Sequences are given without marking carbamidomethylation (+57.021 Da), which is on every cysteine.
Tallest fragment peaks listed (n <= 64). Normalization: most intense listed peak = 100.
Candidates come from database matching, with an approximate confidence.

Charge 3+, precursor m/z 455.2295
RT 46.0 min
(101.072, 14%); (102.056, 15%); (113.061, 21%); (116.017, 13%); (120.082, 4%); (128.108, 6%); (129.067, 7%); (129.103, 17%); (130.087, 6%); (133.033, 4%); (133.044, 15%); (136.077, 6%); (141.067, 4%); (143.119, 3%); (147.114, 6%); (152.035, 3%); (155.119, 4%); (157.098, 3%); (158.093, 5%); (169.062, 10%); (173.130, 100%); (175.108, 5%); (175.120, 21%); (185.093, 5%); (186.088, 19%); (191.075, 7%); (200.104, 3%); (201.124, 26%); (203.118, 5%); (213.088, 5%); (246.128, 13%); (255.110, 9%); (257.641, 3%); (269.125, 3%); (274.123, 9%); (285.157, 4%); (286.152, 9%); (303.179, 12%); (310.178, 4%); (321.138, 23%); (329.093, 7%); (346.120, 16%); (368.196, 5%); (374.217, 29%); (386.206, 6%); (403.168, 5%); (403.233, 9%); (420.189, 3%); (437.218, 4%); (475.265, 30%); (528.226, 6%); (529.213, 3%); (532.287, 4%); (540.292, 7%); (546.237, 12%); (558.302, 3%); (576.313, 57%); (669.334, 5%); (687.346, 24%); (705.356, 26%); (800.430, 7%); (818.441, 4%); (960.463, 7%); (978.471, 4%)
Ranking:
1. TVGQCLETTAQR | 0.99
Molecular formula: C54H94N18O21S; Monoisotopic mass: 1362.6562 Da; Protein match: Medium-chain acyl-CoA ligase ACSF2, mitochondrial (ACSF2, Q96CM8); Protein positions: 73-84; Organism: Homo sapiens; Precursor neutral mass: 1362.667 Da; Stretches of unproven order: T1-V2, G3-Q4
Fragment assignments: 101.072 [imm. Q], 102.056 [imm. E], 129.103 [internal VG-CO], 133.044 [imm. C(cam)], 157.098 [internal VG], 158.093 [y(1)-NH3], 173.130 [a(2)], 175.120 [y(1)], 186.088 [internal GQ], 200.104 [internal AQ], 201.124 [b(2)], 246.128 [internal CL-CO], 274.123 [internal CL], 285.157 [internal VGQ], 286.152 [y(2)-NH3], 303.179 [y(2)], 346.120 [internal GQC], 368.196 [b(4)-H2O], 374.217 [y(3)], 386.206 [b(4)], 403.168 [internal CLE], 475.265 [y(4)], 528.226 [b(5)-H2O], 529.213 [b(5)-NH3], 546.237 [b(5)], 558.302 [y(5)-H2O], 576.313 [y(5)], 687.346 [y(6)-H2O], 705.356 [y(6)], 800.430 [y(7)-H2O], 818.441 [y(7)], 960.463 [y(8)-H2O], 978.471 [y(8)]

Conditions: Sample: Homo sapiens. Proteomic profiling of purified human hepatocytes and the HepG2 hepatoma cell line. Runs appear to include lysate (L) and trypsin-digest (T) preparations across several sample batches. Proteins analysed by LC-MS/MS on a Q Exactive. Conditions of this sample: method: Q Exactive, LC-MS/MS. The proteins were cleaved with trypsin. Fragmented using HCD.